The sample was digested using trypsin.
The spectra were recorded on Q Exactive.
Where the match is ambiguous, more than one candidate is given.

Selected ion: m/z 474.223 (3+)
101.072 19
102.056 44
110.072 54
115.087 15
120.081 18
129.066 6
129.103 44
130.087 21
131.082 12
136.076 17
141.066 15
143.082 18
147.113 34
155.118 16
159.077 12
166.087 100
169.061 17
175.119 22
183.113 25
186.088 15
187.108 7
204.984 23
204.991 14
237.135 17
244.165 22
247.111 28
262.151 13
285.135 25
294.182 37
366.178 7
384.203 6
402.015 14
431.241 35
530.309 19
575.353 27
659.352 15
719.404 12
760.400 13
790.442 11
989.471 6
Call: VM[Oxidation]GQDNTEVHFK, 99%
Chemical formula: C60H93N17O21S; Calculated mass: 1419.6453 Da; Matched intensity: 49%; Cleavages seen: 8 of 11; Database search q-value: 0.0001
Marked peaks:
147.113: y1
294.182: y2
431.241: y3
530.309: y4
659.352: y5
760.400: y6
989.471: y8
247.111: b2
129.103: y1-H2O
130.087: y1-NH3
183.113: b2-CH4SO
366.178: int(EVH)
384.203: int(VHF)
101.072: Imm-Q
102.056: Imm-E
110.072: Imm-H
120.081: Imm-F